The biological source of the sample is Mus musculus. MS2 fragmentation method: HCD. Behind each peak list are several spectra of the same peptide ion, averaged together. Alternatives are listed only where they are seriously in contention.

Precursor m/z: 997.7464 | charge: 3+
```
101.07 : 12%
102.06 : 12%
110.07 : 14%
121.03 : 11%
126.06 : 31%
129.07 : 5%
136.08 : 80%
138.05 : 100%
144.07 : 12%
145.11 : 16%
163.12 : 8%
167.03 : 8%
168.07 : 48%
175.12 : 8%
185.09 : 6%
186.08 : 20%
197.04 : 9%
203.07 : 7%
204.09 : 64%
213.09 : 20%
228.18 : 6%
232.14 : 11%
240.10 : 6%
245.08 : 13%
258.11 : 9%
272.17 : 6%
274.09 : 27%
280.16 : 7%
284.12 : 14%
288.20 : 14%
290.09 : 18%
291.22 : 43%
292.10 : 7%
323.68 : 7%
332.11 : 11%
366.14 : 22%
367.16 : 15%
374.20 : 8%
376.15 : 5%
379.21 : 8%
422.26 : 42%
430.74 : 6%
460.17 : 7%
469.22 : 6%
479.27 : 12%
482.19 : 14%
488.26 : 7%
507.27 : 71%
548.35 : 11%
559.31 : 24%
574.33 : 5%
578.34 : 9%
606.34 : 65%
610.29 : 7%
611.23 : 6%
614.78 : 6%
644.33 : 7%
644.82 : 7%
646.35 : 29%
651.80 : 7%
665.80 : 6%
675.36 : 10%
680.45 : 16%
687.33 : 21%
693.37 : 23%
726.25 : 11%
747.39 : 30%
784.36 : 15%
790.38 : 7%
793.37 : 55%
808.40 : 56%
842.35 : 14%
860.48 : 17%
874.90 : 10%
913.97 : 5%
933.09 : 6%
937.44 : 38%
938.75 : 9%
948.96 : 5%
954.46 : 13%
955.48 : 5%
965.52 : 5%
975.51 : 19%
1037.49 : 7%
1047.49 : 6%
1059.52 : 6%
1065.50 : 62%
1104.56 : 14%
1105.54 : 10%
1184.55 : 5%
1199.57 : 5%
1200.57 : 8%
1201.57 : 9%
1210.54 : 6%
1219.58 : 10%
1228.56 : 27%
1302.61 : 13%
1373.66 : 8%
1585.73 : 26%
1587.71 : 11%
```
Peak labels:
* 291.22 = y1+ +K[+144.1021]
* 422.26 = y2+ +M
* 559.31 = y3+ +H
* 280.16 = y3++
* 646.35 = y4+ +S
* 323.68 = y4++
* 747.39 = y5+ +T
* 374.20 = y5++
* 860.48 = y6+ +L
* 430.74 = y6++
* 975.51 = y7+ +D
* 488.26 = y7++
* 1104.56 = y8+ +E
* 1219.58 = y9+ +D
* 610.29 = y9++
* 842.35 = y13++
* 232.14 = b1+ +[+144.1021]-S
* 379.21 = b2+ +F
* 507.27 = b3+ +Q
* 606.34 = b4+ +V
* 693.37 = b5+ +S
* 808.40 = b6+ +D
* 937.44 = b7+ +E
* 1065.50 = b8+ +Q
* 1201.57 = y9-H2O+
* 1302.61 = y10-H3PO4+
* 651.80 = y10-H3PO4++
* 1373.66 = y11-H3PO4+
* 687.33 = y11-H3PO4++
* 1585.73 = y13-H3PO4+
* 793.37 = y13-H3PO4++
* 675.36 = b5-H2O+
* 790.38 = b6-H2O+
* 1047.49 = b8-H2O+
* 479.27 = a3+
* 578.34 = a4+
* 1037.49 = a8+
* 185.09 = PD-CO internal
* 203.07 = SD internal
* 213.09 = PD internal
* 240.10 = EQ-H2O internal
* 245.08 = DE internal
* 258.11 = EQ internal
* 284.12 = PDA internal
* 332.11 = SDE internal
* 460.17 = SDEQ internal
* 101.07 = Q immonium
* 102.06 = E immonium
* 110.07 = H immonium
* 136.08 = Y immonium
* 145.11 = cleaved tag
Top hit: [+144.1021]-SFQVSDEQY[+79.9663]PDAT[+79.9663]DEDLTSHMK[+144.1021]
Assignment confidence: 99%
PTMs: an iTRAQ 4-plex tag on the N-terminus, phosphorylation on Y9, phosphorylation on T13 and an iTRAQ 4-plex tag on K22; Elemental formula: C115[13C]6H185N29[15N]2O51P2S; Theoretical neutral mass: 2990.2174 Da; Share of listed intensity explained: 60%; Taxon: Mus musculus; Residues the ladder does not order: P10-T13